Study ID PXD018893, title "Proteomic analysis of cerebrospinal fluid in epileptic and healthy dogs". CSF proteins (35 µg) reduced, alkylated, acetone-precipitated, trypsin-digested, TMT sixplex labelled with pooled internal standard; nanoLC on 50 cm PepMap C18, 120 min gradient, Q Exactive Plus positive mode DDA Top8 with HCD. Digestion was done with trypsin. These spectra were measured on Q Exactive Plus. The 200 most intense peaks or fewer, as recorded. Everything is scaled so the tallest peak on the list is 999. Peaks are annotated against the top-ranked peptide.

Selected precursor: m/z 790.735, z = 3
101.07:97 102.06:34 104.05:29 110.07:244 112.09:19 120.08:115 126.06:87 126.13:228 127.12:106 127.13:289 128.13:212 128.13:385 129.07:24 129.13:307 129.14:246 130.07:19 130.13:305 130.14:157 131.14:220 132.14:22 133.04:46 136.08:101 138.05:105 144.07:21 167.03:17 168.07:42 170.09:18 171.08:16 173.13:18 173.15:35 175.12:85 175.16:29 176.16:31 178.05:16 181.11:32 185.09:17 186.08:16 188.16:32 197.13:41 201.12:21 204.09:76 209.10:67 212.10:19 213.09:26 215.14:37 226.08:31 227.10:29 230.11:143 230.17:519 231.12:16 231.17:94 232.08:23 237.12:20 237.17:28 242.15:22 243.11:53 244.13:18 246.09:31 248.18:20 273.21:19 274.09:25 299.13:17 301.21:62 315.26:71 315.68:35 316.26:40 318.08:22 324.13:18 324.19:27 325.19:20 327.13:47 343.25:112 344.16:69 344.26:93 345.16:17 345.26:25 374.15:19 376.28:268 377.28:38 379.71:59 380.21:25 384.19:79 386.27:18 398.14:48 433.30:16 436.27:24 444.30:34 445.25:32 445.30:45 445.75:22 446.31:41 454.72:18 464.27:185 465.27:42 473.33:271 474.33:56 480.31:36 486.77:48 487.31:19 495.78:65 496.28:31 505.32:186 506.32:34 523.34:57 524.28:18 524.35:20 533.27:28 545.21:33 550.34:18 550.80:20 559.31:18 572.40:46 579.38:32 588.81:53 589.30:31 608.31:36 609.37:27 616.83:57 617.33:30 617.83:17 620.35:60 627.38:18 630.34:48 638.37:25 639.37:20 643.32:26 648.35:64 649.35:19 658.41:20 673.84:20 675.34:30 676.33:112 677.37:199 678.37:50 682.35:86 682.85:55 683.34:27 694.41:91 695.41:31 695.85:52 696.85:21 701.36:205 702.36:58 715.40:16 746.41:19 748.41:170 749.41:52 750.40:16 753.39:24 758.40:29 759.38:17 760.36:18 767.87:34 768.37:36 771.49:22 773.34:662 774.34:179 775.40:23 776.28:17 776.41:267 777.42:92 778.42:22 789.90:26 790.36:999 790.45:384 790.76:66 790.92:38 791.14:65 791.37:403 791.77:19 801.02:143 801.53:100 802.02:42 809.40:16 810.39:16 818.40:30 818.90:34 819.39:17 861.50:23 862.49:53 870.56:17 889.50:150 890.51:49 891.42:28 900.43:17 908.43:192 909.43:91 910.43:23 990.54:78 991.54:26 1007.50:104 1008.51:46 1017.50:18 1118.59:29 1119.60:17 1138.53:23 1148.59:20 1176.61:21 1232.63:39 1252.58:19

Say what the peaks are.
y1 (376.28) | y2 (505.32) | y3 (620.35) | y4 (677.37) | y5 (748.41) | y6 (908.43) | y6 2+ (454.72) | y7 (1007.50) | y8 (1138.53) | y9 (1252.58) | b1 (301.21) | b2 (464.27) | b4 (648.35) | b5 (776.41) | b6 (889.50) | b7 (990.54) | b8 (1118.59) | y2-H2O (487.31) | b4-H2O (630.34) | b5-H2O (758.40) | a1 (273.21) | a2 (436.27) | a6 (861.50) | internal TQN (344.16) | internal NMV (345.16) | internal QNM (374.15) | imm Q (101.07) | imm E (102.06) | imm M (104.05) | imm C(cam) (133.04) | imm Y (136.08) | whole tag (230.17) | tag reporter (126.13) | tag reporter (127.12) | tag reporter (127.13) | tag reporter (128.13) | tag reporter (128.13) | tag reporter (129.13) | tag reporter (129.14) | tag reporter (130.13) | tag reporter (130.14) | tag reporter (131.14) | tag reporter isotope (132.14) | whole tag isotope (231.17) | y1 isotope (377.28) | b2 isotope (465.27) | y2 isotope (506.32) | b4 isotope (649.35) | y4 isotope (678.37) | y5 isotope (749.41) | b5 isotope (777.42) | b5 2nd isotope (778.42) | y6 isotope (909.43) | y6 2nd isotope (910.43) | b7 isotope (991.54) | y7 isotope (1008.51) | b8 isotope (1119.60)

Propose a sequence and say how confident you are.
(tmt)-AYPSQITQNMVC(cam)AGDEK(tmt)
Reliability: near certain, 99%